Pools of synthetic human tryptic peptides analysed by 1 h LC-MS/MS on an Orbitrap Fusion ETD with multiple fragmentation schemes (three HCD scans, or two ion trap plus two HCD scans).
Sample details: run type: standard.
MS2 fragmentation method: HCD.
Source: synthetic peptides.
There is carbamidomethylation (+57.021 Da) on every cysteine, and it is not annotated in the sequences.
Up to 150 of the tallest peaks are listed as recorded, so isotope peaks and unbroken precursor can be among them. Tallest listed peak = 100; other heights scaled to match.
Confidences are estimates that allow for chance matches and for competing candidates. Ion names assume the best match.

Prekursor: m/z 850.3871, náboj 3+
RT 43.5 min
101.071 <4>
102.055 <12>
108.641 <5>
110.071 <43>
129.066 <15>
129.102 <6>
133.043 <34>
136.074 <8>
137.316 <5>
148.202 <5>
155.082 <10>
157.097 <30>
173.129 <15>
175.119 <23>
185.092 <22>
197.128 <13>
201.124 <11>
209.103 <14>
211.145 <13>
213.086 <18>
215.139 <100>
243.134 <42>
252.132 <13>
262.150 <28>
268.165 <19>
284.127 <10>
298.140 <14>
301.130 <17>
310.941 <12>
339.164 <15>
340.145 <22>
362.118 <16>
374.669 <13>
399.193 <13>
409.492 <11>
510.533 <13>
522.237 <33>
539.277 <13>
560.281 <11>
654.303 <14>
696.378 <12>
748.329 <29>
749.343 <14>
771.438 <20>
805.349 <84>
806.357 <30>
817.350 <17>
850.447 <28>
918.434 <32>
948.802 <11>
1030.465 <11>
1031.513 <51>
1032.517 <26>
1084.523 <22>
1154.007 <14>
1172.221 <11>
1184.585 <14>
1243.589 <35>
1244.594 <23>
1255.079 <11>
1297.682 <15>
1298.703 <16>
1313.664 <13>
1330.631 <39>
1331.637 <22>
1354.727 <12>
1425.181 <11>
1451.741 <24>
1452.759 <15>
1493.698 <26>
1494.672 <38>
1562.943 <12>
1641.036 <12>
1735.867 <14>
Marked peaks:
175.12: y1
262.15: y2
522.24: y4
748.33: y6
374.67: y6^2+
805.35: y7
918.43: y8
1031.51: y9
1243.59: y11
1330.63: y12
1493.70: y13
1154.01: y21^2+
243.13: b2
215.14: a2
155.08: int GP
157.10: int SP-CO
185.09: int SP
209.10: int AH
213.09: int PD
268.17: int LGP
301.13: int HY
340.15: int MAH
102.06: E immonium
110.07: H immonium
133.04: C(cam) immonium
136.07: Y immonium
806.36: y7 isotope
1032.52: y9 isotope
1244.59: y11 isotope
1331.64: y12 isotope
Call: LECSGGIMAHYSPDLLGPEMESR
Confidence in the match: 99%
Alternatives: none found
Modifications: only the fixed ones